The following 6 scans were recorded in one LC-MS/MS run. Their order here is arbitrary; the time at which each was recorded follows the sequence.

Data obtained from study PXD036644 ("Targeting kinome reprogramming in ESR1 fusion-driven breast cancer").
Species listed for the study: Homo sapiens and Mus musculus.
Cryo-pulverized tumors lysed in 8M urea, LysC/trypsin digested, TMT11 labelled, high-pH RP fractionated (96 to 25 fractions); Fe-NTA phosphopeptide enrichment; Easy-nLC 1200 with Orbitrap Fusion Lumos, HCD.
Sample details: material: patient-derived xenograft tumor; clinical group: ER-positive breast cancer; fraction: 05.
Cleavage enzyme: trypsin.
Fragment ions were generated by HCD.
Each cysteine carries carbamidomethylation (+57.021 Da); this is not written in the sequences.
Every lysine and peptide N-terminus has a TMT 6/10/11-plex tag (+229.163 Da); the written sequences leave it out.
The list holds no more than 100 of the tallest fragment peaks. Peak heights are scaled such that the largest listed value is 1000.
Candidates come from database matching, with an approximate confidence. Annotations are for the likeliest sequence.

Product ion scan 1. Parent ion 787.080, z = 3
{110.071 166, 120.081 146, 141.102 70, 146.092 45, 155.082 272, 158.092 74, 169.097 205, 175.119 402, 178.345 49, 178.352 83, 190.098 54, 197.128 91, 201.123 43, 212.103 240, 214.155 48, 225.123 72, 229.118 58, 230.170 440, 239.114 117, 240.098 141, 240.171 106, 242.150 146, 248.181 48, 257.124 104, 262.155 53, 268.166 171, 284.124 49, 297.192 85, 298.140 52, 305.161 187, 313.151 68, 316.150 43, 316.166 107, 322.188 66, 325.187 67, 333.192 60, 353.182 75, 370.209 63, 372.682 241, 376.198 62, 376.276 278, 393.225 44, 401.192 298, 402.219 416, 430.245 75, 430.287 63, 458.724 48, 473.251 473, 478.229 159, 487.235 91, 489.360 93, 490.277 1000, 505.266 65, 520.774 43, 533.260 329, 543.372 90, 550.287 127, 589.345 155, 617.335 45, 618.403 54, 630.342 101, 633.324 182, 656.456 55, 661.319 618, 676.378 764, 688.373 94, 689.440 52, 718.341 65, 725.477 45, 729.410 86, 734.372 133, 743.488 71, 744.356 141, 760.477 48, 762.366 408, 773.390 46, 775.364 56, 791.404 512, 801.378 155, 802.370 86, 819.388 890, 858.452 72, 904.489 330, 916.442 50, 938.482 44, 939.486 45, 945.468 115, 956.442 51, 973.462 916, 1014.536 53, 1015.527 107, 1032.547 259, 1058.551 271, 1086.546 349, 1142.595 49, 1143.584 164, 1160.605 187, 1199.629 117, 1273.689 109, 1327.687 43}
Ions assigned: 120.081 is F immonium; 141.102 is internal PA-CO; 155.082 is internal GP; 158.092 is y1-NH3+; 169.097 is internal PA; 175.119 is y1+; 197.128 is internal VP; 201.123 is internal LD-CO; 212.103 is internal GPG; 214.155 is internal LQ-CO; 229.118 is internal LD; 230.170 is intact tag; 242.150 is internal LQ; 257.124 is internal QQ; 268.166 is internal PGL; 298.140 is internal LDS-H2O; 305.161 is y2-NH3+; 313.151 is internal TGPG; 316.150 is internal LDS; 316.166 is internal PAF; 322.188 is y2+; 325.187 is internal GPGL; 370.209 is internal LQQ; 376.198 is y3-NH3+; 393.225 is y3+; 402.219 is b2+; 473.251 is y4-NH3+; 490.277 is y4+; 505.266 is a3+; 533.260 is b3+; 589.345 is y5+; 633.324 is a4+; 661.319 is b4+; 676.378 is y6+; 734.372 is a5+; 744.356 is b5-H2O+; 762.366 is b5+; 773.390 is y7-H2O+; 791.404 is y7+; 801.378 is b6-H2O+; 819.388 is b6+; 904.489 is y8+; 916.442 is b7+; 945.468 is a8+; 956.442 is b8-NH3+; 973.462 is b8+; 1014.536 is y9-H2O+; 1015.527 is y9-NH3+; 1032.547 is y9+; 1058.551 is a9+; 1086.546 is b9+; 1142.595 is y10-H2O+; 1143.584 is y10-NH3+; 1160.605 is y10+; 1199.629 is b10+; 1273.689 is y11+; 1327.687 is b11+
Peptide: GDMQTGPGLLQQLDSVPAFR, 0.99
Retention time: 94.7 min

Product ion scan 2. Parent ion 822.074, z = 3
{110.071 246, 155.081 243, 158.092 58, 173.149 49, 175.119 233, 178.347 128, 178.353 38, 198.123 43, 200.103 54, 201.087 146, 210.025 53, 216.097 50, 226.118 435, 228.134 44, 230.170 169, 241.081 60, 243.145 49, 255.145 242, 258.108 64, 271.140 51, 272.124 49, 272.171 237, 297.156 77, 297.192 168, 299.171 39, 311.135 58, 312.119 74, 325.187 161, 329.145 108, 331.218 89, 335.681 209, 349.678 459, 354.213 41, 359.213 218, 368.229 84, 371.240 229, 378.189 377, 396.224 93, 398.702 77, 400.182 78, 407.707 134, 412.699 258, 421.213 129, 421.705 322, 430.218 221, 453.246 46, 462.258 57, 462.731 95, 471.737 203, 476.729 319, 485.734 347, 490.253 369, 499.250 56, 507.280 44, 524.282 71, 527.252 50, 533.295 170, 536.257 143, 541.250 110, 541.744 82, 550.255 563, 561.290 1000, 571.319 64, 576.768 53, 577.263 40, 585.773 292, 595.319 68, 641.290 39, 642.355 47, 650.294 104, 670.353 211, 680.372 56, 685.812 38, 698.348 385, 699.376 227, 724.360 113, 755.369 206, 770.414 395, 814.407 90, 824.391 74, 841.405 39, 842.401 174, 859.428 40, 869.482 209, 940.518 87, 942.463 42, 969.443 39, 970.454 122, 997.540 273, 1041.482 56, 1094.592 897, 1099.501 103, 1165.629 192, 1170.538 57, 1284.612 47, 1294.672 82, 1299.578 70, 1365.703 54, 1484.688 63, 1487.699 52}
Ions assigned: 110.071 is H immonium; 155.081 is internal PG; 158.092 is y1-NH3+; 175.119 is y1+; 200.103 is internal AGA; 201.087 is internal EA; 216.097 is internal SQ; 226.118 is internal APG; 228.134 is internal GAV; 230.170 is intact tag; 255.145 is y2-NH3+; 258.108 is internal QE; 271.140 is internal AGAA; 272.124 is internal AEA; 272.171 is y2+; 297.156 is internal APGA; 299.171 is internal GAVA; 311.135 is internal QEA-H2O; 325.187 is internal PGAV; 329.145 is internal QEA; 331.218 is a1+; 349.678 is b4++; 354.213 is y3-NH3+; 359.213 is b1+; 371.240 is y3+; 378.189 is b5++; 396.224 is internal PGAVA; 412.699 is b6-H2O++; 421.705 is b6++; 453.246 is internal PGAVAG; 462.258 is a2+; 476.729 is b7-H2O++; 485.734 is b7++; 490.253 is b2+; 533.295 is a3+; 541.250 is b8-H2O++; 541.744 is b8-NH3++; 550.255 is b8++; 561.290 is b3+; 571.319 is y5+; 576.768 is b9-H2O++; 577.263 is b9-NH3++; 585.773 is b9++; 641.290 is b10-H2O++; 642.355 is y6+; 650.294 is b10++; 670.353 is a4+; 685.812 is b11++; 698.348 is b4+; 699.376 is y7+; 755.369 is b5+; 770.414 is y8+; 814.407 is a6+; 824.391 is b6-H2O+; 842.401 is b6+; 869.482 is y9+; 940.518 is y10+; 942.463 is a7+; 970.454 is b7+; 997.540 is y11+; 1094.592 is y12+; 1099.501 is b8+; 1165.629 is y13+; 1170.538 is b9+; 1294.672 is y14+; 1299.578 is b10+; 1365.703 is y15+
Peptide: EMAHGSQEAEAPGAVAGAAEVPR, 0.99
Retention time: 41.5 min

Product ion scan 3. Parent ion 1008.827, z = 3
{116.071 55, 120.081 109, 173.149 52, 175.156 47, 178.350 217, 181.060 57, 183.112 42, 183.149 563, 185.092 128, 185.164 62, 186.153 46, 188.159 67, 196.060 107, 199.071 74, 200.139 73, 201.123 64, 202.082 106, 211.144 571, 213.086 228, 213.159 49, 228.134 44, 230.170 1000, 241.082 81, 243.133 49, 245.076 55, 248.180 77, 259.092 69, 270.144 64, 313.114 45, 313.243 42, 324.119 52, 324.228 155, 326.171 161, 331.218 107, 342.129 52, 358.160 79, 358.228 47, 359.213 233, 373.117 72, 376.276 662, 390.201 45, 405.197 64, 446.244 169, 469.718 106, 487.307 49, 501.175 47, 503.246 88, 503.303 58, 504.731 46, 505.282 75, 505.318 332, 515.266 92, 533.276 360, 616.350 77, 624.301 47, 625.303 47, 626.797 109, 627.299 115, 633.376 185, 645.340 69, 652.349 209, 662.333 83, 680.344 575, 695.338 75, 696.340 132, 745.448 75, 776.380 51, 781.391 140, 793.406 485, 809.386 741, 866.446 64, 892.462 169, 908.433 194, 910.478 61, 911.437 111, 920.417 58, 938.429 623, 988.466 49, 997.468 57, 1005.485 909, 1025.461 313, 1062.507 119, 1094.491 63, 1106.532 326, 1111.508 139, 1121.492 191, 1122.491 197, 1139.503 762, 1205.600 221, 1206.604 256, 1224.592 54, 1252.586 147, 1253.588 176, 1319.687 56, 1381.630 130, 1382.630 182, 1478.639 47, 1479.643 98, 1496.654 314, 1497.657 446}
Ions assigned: 120.081 is F immonium; 183.112 is internal VT-H2O; 183.149 is internal PL-CO; 185.092 is internal DP-CO; 185.164 is internal IV-CO; 200.139 is internal NI-CO; 201.123 is internal VT; 202.082 is internal SN; 211.144 is internal PL; 213.086 is internal DP; 213.159 is internal IV; 228.134 is internal NI; 230.170 is intact tag; 241.082 is internal EE-H2O; 243.133 is internal IE; 245.076 is internal ED; 259.092 is internal EE; 324.119 is internal EDP-H2O; 324.228 is internal PLI; 326.171 is internal DPL; 331.218 is a1+; 342.129 is internal EDP; 358.160 is internal IED; 359.213 is b1+; 373.117 is internal PDC; 376.276 is y1+; 446.244 is b2+; 487.307 is y2-H2O+; 501.175 is internal PDCQ; 503.246 is y6++; 505.282 is a3+; 505.318 is y2+; 515.266 is b3-H2O+; 533.276 is b3+; 616.350 is y3-NH3+; 633.376 is y3+; 652.349 is a4+; 662.333 is b4-H2O+; 680.344 is b4+; 776.380 is y4-NH3+; 781.391 is a5+; 793.406 is y4+; 809.386 is b5+; 908.433 is y5+; 920.417 is b6-H2O+; 938.429 is b6+; 988.466 is y6-NH3+; 997.468 is a7+; 1005.485 is y6+; 1025.461 is b7+; 1106.532 is y7+; 1111.508 is a8+; 1121.492 is b8-H2O+; 1122.491 is b8-H2O+ M+1; 1139.503 is b8+; 1205.600 is y8+; 1206.604 is y8+ M+1; 1224.592 is a9+; 1252.586 is b9+; 1253.588 is b9+ M+1; 1381.630 is b10+; 1382.630 is b10+ M+1; 1478.639 is b11-H2O+; 1479.643 is b11-NH3+; 1496.654 is b11+; 1497.657 is b11+ M+1
Peptide: ESSFEESNIEDPLIVTPDCQEK, 0.99
Retention time: 78.2 min

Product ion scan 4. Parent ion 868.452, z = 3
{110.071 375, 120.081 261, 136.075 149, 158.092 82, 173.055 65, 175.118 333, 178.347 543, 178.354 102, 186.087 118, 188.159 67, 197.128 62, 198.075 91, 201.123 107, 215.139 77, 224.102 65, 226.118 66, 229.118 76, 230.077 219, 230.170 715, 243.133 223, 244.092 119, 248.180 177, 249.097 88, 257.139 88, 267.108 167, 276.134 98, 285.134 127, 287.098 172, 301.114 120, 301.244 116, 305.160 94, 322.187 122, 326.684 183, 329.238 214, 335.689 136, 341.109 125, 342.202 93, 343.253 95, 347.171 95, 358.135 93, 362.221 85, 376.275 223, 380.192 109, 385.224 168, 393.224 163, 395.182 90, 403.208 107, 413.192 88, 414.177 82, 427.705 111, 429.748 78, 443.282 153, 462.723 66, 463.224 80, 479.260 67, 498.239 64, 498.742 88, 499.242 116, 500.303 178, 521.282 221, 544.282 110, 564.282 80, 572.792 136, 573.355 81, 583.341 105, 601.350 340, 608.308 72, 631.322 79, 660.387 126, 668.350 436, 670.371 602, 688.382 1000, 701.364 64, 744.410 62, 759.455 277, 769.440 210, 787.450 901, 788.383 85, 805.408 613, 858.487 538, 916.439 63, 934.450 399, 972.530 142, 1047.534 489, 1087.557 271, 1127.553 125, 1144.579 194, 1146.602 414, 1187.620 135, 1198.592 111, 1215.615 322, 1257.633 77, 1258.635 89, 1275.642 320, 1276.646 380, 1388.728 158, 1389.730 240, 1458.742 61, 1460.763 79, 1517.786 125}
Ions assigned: 110.071 is H immonium; 120.081 is F immonium; 158.092 is y1-NH3+; 173.055 is internal DG; 175.118 is y1+; 186.087 is internal AN; 201.123 is internal EV-CO; 215.139 is internal LE-CO; 229.118 is internal EV; 230.077 is internal ND; 230.170 is intact tag; 243.133 is internal LE; 244.092 is internal DGA; 249.097 is internal EH-H2O; 257.139 is internal HF-CO; 267.108 is internal EH; 276.134 is internal FQ; 285.134 is internal HF; 287.098 is internal NDG; 301.114 is internal AND; 301.244 is a1+; 305.160 is y2-NH3+; 322.187 is y2+; 329.238 is b1+; 342.202 is internal LEV; 347.171 is internal FQA; 358.135 is internal ANDG; 380.192 is internal LEH; 393.224 is y3+; 403.208 is y6++; 413.192 is internal HFQ; 414.177 is internal EHF; 443.282 is b2+; 479.260 is internal VLEH; 500.303 is b3+; 521.282 is y4+; 573.355 is a4+; 583.341 is b4-H2O+; 601.350 is b4+; 660.387 is a5+; 668.350 is y5+; 670.371 is b5-H2O+; 688.382 is b5+; 759.455 is a6+; 769.440 is b6-H2O+; 787.450 is b6+; 788.383 is y6-NH3+; 805.408 is y6+; 858.487 is b7+; 916.439 is y7-H2O+; 934.450 is y7+; 972.530 is b8+; 1047.534 is y8+; 1087.557 is b9+; 1127.553 is b10-NH3+; 1144.579 is b10+; 1146.602 is y9+; 1187.620 is a11+; 1198.592 is b11-NH3+; 1215.615 is b11+; 1257.633 is y10-H2O+; 1258.635 is y10-H2O+ M+1; 1275.642 is y10+; 1276.646 is y10+ M+1; 1388.728 is y11+; 1389.730 is y11+ M+1
Peptide: VNGTSVANDGALEVLEHFQAFR, 0.99
Retention time: 96.5 min

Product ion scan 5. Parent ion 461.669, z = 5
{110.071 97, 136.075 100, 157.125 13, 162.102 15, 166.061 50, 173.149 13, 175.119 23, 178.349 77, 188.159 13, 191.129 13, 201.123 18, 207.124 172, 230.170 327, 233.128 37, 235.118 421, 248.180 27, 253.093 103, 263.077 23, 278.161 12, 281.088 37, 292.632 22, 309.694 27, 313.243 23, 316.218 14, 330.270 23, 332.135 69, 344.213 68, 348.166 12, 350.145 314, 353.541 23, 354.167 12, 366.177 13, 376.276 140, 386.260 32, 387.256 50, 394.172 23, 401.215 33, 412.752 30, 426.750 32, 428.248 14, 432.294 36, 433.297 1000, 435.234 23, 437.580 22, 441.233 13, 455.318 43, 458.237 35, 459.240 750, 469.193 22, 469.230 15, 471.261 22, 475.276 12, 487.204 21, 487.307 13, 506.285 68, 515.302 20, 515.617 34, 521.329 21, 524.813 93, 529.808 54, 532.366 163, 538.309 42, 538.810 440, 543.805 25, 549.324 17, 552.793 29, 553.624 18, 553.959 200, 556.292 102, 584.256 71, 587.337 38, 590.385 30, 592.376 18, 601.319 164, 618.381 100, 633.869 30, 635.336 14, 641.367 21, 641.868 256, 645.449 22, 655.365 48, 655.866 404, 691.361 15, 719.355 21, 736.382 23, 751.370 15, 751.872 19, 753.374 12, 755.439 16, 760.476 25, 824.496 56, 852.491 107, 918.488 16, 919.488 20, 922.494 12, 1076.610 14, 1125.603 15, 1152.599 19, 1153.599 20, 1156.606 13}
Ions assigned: 110.071 is H immonium; 136.075 is Y immonium; 207.124 is internal PH-CO; 230.170 is intact tag; 235.118 is internal PH; 253.093 is internal HD; 316.218 is a1+; 344.213 is b1+; 350.145 is internal PHD; 366.177 is internal HDL; 376.276 is y1+; 433.297 is y2+; 437.580 is b7+++; 441.233 is b2-H2O+; 455.318 is internal KP; 459.240 is b2+; 469.230 is internal PHPH; 487.204 is internal HPHD; 515.617 is b9+++; 521.329 is internal YK; 529.808 is b5-H2O++; 532.366 is y3+; 538.810 is b5++; 553.959 is b10+++; 556.292 is b3+; 584.256 is internal PHPHD; 587.337 is b6++; 592.376 is internal KPH; 618.381 is internal PYK; 645.449 is y4+; 655.866 is b7++; 691.361 is a4+; 719.355 is b4+; 755.439 is internal YKPH; 760.476 is y5+; 852.491 is internal PYKPH; 1076.610 is b5+
Peptide: NDPYKPHPHDLVGK, 0.90
Retention time: 38.2 min

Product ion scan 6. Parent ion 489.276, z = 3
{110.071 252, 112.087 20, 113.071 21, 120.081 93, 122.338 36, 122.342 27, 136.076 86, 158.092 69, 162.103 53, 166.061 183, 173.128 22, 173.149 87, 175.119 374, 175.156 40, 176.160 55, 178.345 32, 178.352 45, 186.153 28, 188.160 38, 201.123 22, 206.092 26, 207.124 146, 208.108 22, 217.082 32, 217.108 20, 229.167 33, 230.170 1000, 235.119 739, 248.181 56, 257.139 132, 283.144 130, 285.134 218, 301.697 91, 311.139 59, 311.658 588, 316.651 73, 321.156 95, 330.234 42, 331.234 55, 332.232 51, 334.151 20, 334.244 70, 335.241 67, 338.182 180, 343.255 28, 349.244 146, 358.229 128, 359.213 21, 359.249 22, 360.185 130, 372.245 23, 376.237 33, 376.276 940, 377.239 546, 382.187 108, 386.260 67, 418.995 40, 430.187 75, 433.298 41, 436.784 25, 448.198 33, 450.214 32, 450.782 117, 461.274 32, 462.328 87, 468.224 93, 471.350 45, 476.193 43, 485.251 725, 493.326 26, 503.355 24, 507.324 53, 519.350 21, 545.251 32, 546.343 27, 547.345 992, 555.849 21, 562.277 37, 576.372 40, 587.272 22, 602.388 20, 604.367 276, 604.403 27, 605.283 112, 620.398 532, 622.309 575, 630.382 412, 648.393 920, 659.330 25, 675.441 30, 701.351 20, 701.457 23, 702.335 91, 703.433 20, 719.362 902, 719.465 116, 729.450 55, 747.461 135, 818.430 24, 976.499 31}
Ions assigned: 110.071 is H immonium; 112.087 is R-NH3 immonium; 120.081 is F immonium; 136.076 is Y immonium; 158.092 is y1-NH3+; 173.128 is internal TV-CO; 175.119 is y1+; 201.123 is internal TV; 207.124 is internal PH-CO; 230.170 is intact tag; 235.119 is internal PH; 257.139 is internal HF-CO; 283.144 is internal FY-CO; 285.134 is internal HF; 311.139 is internal FY; 311.658 is y4++; 321.156 is y2-NH3+; 338.182 is y2+; 349.244 is a1+; 360.185 is y5++; 377.239 is b1+; 382.187 is internal PHF; 448.198 is internal HFY; 462.328 is a2+; 468.224 is y3-NH3+; 485.251 is y3+; 519.350 is a3+; 545.251 is internal PHFY; 547.345 is b3+; 605.283 is y4-NH3+; 620.398 is a4+; 622.309 is y4+; 630.382 is b4-H2O+; 648.393 is b4+; 702.335 is y5-NH3+; 719.362 is y5+; 719.465 is a5+; 729.450 is b5-H2O+; 747.461 is b5+; 818.430 is y6+; 976.499 is y8+
Peptide: FLGTVPHFYR, 0.99
Retention time: 67.1 min